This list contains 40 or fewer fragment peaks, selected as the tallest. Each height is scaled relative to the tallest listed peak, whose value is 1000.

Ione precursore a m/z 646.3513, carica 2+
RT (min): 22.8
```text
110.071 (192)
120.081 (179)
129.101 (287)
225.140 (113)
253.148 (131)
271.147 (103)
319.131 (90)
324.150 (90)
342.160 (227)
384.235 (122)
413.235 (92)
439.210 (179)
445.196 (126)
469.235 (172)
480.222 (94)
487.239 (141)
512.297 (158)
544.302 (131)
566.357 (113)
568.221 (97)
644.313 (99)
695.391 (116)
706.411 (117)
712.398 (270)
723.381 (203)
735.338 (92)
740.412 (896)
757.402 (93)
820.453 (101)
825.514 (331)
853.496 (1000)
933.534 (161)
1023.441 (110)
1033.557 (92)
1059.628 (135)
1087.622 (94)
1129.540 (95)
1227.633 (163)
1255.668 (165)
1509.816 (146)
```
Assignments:
| m/z | ion |
|---|---|
| 342.160 | y_2+ +HW |
| 439.210 | y_3+ +P |
| 384.235 | b_3+ +RLN |
| 512.297 | b_4+ +Q |
| 740.412 | b_6+ +VE |
| 853.496 | b_7+ +L |
| 1087.622 | b_9+ +PH |
| 544.302 | b_9++ |
| 324.150 | y_2-H2O+ |
| 723.381 | b_6-NH3+ |
| 933.534 | b_8-NH3+ |
| 110.071 | imm H |
Best hit: RLNQVELPHW
Confidence: confident
PTMs: none
Chemical formula: C59H90N18O15
Monoisotopic mass: 1290.6833 Da
Mass error: +3.7 ppm
Matched intensity: 47%
Backbone bonds with an ion: 6 of 9
Protein match: Phosphatidylserine decarboxylase proenzyme, mitochondrial (PISD, Q9UG56)
Residues: 125-134
Taxon: Homo sapiens

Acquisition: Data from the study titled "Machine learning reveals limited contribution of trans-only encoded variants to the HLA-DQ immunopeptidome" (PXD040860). organism=Homo sapiens. The sample: run type: fraction series; strain: IHW09063; material: HLA-homozygous B lymphoblastoid cells; medium: RPMI with 15% fetal bovine serum and sodium pyruvate; extract: HLA-DQ-bound peptides (SPVL3 antibody affinity eluate); fraction: RP-HPLC fraction 22. Sample preparation did not include digestion with a protease. Instrument for these spectra: TripleTOF 5600.